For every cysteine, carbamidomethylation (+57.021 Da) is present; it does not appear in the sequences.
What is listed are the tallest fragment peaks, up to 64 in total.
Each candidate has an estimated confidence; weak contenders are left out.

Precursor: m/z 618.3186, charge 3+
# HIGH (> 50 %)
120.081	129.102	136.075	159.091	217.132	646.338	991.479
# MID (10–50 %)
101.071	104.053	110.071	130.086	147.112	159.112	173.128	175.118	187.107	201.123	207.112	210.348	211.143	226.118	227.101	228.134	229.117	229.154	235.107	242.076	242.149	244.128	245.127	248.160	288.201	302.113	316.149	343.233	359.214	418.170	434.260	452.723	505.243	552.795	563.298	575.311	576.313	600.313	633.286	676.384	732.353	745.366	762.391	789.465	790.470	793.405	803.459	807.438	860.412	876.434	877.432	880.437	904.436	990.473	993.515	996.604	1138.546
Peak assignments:
immonium Q: 101.07
immonium F: 120.08
y1-H2O: 129.10
y1-NH3: 130.09
immonium Y: 136.08
y1: 147.11
b2-H2O: 226.12
b2-NH3: 227.10
b2: 244.13
y4: 434.26
b5: 633.29
y6: 646.34
b6: 732.35
y7: 793.41
b7: 860.41
y8: 880.44
y9: 993.52
Call: DKYPEVQISFPDSSLK
Estimated confidence: 0.99
PTMs: none | Precursor mass error: +4.6 ppm | Explained intensity: 39% | Measured neutral mass: 1851.934 Da

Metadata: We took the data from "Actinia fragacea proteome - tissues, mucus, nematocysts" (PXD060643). Organism of origin: Actinia fragacea. Sample details: extract: SDT buffer protein extract, trypsin digest. Digest: trypsin. The spectra were recorded on Q Exactive HF.